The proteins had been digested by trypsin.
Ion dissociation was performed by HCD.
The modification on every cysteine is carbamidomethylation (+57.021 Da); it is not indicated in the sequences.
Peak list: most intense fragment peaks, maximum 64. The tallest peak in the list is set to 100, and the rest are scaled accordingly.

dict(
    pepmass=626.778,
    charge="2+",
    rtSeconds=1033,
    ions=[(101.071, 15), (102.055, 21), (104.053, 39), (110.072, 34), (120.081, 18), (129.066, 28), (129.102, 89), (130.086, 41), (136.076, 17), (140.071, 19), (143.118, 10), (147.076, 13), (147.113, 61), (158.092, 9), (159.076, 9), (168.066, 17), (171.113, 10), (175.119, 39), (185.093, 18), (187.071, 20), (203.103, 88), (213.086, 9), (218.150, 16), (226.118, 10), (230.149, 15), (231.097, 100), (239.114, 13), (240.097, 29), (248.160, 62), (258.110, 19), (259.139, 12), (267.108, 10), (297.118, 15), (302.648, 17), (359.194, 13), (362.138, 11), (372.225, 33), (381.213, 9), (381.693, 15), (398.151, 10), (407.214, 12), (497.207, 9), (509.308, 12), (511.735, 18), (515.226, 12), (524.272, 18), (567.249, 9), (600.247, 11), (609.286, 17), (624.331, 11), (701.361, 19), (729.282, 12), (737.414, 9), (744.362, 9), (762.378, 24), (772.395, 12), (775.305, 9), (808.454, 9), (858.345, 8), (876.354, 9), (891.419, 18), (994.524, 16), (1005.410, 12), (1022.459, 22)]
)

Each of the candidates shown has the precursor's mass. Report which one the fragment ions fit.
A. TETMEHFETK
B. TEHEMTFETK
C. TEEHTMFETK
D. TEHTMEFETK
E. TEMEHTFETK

Answer: E

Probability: 0.99
Fragment matches:
y1: 147.113
y2: 248.160
y4: 524.272
y6: 762.378
y6 2+: 381.693
y7: 891.419
y8: 1022.459
y8 2+: 511.735
b2: 231.097
b3: 362.138
b6: 729.282
b7: 876.354
y1-H2O: 129.102
y1-NH3: 130.086
y2-H2O: 230.149
y3-H2O: 359.194
y6-H2O: 744.362
y9-H2O 2+: 567.249
b2-H2O: 213.086
b7-H2O: 858.345
a2: 203.103
internal HT: 239.114
internal EH: 267.108
internal MEH: 398.151
internal EHTF: 515.226
E immonium: 102.055
M immonium: 104.053
H immonium: 110.072
F immonium: 120.081
Probable second peptide in the scan: EQGEALDKYAK (2+), giving y2 218.150, b2 258.110, y3 381.213, y4 509.308, y5 624.331, y6 737.414, y7 808.454, y9 994.524